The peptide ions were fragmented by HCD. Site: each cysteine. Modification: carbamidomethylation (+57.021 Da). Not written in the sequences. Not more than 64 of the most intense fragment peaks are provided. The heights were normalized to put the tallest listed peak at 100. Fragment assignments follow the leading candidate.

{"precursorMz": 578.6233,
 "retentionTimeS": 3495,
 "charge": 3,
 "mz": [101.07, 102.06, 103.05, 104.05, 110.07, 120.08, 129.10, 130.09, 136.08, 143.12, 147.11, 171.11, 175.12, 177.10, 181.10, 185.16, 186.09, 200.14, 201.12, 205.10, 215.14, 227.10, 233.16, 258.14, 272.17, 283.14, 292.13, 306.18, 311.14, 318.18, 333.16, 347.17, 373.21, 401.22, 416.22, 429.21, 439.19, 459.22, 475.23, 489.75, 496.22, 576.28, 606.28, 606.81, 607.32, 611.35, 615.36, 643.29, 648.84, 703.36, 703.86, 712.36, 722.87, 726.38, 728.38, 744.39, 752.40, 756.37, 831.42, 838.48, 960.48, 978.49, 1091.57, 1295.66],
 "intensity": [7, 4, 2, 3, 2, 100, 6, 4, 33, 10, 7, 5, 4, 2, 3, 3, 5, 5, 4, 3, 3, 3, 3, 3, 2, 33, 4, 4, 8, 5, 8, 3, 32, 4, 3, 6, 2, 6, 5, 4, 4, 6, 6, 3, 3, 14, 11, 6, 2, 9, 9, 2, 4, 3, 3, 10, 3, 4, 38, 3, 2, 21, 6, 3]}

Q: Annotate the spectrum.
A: 744.39 -> y6, 831.42 -> y7, 416.22 -> y7^2, 978.49 -> y8, 489.75 -> y8^2, 1091.57 -> y9, 1295.66 -> y11, 712.36 -> y12^2, 311.14 -> b2, 439.19 -> b3, 496.22 -> b4, 643.29 -> b5, 756.37 -> b6, 726.38 -> y6-18, 960.48 -> y8-18, 703.36 -> y12-18^2, 703.86 -> y12-17^2, 283.14 -> a2, 728.38 -> a6, 177.10 -> int GF-28, 186.09 -> int QG, 205.10 -> int GF, 227.10 -> int PE, 258.14 -> int EK, 292.13 -> int YQ, 318.18 -> int GFL, 333.16 -> int QGF, 101.07 -> imm(Q), 102.06 -> imm(E), 120.08 -> imm(F), 136.08 -> imm(Y)

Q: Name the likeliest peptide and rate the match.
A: FYQGFLFSEKPEKN
Reliability: 99%
Other possibilities: none found

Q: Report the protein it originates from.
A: DNA-dependent protein kinase catalytic subunit (PRKDC, P78527), residues 1961 to 1974.